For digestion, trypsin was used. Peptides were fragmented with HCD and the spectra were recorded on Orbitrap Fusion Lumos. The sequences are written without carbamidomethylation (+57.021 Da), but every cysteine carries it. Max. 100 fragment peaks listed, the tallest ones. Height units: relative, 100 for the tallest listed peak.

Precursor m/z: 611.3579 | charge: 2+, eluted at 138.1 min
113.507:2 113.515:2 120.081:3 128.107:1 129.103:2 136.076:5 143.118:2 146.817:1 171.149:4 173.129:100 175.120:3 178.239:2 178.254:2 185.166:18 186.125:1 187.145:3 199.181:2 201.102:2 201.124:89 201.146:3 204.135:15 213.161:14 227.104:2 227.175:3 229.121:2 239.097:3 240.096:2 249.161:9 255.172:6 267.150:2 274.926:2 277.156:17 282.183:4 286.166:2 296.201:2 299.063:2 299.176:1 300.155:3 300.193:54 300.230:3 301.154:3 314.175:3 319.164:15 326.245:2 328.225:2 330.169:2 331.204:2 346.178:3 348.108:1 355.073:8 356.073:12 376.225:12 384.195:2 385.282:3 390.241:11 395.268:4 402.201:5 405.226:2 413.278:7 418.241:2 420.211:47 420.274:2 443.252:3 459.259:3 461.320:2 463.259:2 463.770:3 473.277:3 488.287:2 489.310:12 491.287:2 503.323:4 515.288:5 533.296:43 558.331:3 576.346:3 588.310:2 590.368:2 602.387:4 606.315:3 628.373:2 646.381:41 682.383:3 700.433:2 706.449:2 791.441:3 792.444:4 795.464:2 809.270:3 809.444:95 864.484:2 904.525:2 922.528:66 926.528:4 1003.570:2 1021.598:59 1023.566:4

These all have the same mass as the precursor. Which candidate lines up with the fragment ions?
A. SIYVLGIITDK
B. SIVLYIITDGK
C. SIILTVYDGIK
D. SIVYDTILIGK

B

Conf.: 99%
Peaks accounted for: y1-H2O at 129.103; imm. Y at 136.076; a2 at 173.129; IV-CO internal at 185.166; y2-H2O at 186.125; II-CO internal at 199.181; b2 at 201.124; y2 at 204.135; IV internal at 213.161; II internal at 227.175; LY-CO internal at 249.161; y5++ at 267.150; LY internal at 277.156; b3-H2O at 282.183; b3 at 300.193; y3-H2O at 301.154; y3 at 319.164; IVL internal at 326.245; IIT internal at 328.225; ITD internal at 330.169; VLY internal at 376.225; a4 at 385.282; LYI internal at 390.241; b4-H2O at 395.268; y4-H2O at 402.201; y7++ at 405.226; b4 at 413.278; y4 at 420.211; IITD internal at 443.252; IVLY internal at 489.310; YIIT internal at 491.287; LYII internal at 503.323; y5-H2O at 515.288; y5 at 533.296; b5-H2O at 558.331; b5 at 576.346; y6-H2O at 628.373; y6 at 646.381; y7-H2O at 791.441; y7 at 809.444; y8-H2O at 904.525; y8 at 922.528; y9 at 1021.598